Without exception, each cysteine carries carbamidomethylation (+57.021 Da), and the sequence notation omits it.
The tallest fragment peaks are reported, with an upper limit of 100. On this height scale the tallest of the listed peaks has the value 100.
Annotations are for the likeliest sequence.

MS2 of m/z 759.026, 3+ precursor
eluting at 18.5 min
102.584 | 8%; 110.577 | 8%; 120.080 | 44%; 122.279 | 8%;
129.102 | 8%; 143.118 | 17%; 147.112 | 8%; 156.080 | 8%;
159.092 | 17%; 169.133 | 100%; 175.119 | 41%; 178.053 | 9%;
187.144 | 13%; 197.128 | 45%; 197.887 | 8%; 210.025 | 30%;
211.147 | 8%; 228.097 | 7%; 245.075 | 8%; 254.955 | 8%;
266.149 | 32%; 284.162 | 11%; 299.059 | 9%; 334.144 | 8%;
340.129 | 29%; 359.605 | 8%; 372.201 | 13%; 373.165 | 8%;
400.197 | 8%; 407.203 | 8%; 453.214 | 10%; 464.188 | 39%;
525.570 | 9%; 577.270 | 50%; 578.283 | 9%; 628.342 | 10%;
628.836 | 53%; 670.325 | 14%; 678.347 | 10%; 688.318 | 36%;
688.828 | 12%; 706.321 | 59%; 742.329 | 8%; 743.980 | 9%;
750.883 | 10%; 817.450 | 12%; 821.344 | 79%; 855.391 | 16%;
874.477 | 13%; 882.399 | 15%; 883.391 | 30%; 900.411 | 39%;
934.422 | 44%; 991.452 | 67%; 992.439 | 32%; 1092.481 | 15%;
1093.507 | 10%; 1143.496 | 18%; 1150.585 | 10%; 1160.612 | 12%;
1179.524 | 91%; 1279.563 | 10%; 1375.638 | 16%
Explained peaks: 159.092 immonium W | 169.133 internal PV-CO | 175.119 y1 | 197.128 internal PV | 245.075 internal DE | 372.201 a4 | 400.197 b4 | 464.188 y3 | 577.270 y4 | 688.318 y12++ | 706.321 y5 | 821.344 y6 | 882.399 b9-H2O | 883.391 b9-NH3 | 900.411 b9 | 934.422 y7 | 991.452 y8 | 1092.481 y9 | 1179.524 y10 | 1375.638 y12
Match: WGGVNSEGIPVSTGLDELCER
Reliability: 99%
Could also be: -
Mods: only the fixed ones
Molecular formula: C96H151N27O35S
Share of listed intensity explained: 58%
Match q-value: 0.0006
From protein: WD40 repeat-containing protein (DDB_G0293070, Q54CB5)
Position in protein: 883-903
Organism: Dictyostelium discoideum
Order not fixed by the main ion series: W1-V4, N5-I9, P10-V11, C19-E20

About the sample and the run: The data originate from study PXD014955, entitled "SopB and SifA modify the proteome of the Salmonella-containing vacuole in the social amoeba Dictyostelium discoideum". Organisms in this study: Dictyostelium discoideum and Salmonella enterica subsp. enterica serovar Typhimurium str. 14028S. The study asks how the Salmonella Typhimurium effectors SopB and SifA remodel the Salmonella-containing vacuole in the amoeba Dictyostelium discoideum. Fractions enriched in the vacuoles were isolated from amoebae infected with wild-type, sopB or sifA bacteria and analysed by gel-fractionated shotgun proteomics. Sample details: fraction: gel slice 1. Cleavage enzyme: trypsin. Fragmentation by HCD; spectra measured on Q Exactive.